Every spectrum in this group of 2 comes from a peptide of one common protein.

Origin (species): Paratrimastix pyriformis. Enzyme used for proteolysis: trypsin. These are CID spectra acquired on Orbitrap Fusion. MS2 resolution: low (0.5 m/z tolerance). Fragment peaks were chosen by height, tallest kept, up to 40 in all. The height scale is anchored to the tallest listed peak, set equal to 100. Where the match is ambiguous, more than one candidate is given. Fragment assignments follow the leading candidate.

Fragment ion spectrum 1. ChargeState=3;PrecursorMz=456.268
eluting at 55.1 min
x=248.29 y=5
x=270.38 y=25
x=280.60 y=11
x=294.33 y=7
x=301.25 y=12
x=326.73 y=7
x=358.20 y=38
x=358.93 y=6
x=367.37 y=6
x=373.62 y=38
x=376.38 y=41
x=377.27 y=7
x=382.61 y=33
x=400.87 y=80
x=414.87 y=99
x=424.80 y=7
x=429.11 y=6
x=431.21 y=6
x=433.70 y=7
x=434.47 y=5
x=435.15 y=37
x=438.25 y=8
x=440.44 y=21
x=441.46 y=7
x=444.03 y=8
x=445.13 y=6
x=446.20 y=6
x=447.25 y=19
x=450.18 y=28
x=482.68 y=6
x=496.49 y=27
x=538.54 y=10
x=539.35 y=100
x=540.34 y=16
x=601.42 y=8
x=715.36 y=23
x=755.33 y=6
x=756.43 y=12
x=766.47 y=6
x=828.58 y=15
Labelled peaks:
376.38  y1
539.35  y2
270.38  y2(2+)
326.73  y3(2+)
766.47  y5
367.37  b1
601.42  b3
301.25  b3(2+)
715.36  b5
358.20  b5(2+)
828.58  b6
414.87  b6(2+)
496.49  b7(2+)
377.27  y1+i
540.34  y2+i
Proposed sequence: (tmt)-HYAGGIYK(tmt) (0.98)

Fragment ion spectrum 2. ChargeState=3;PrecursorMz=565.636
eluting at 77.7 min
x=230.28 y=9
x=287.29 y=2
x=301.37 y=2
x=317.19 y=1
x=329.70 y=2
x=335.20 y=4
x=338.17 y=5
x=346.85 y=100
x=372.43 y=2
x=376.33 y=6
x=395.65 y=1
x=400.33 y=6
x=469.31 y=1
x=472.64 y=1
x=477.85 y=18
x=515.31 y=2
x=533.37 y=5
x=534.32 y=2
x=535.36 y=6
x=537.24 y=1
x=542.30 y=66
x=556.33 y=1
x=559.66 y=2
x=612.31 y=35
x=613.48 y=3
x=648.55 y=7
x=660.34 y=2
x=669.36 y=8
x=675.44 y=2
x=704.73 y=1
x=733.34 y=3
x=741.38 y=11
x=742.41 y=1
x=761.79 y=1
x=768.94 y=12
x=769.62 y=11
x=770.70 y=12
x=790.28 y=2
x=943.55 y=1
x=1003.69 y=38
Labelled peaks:
376.33  y1
346.85  y3(2+)
477.85  y5(2+)
542.30  y6(2+)
648.55  y8(2+)
287.29  b1
400.33  b2
612.31  b4
741.38  b5
1003.69  b7
515.31  y2-17
675.44  y3-17
533.37  y6-18(2+)
372.43  a2
613.48  b4+i
742.41  b5+i
Proposed sequence: (tmt)-GLPDEFDC(cam)RK(tmt) (0.99)

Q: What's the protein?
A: Gut-specific cysteine proteinase (PAPYR_6315, A0ABQ8UFJ1).

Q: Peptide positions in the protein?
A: GLPDEFDCRK (72-81), HYAGGIYK (220-227).

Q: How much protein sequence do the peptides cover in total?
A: The coverage comes to 18 of 291 residues, or 6%.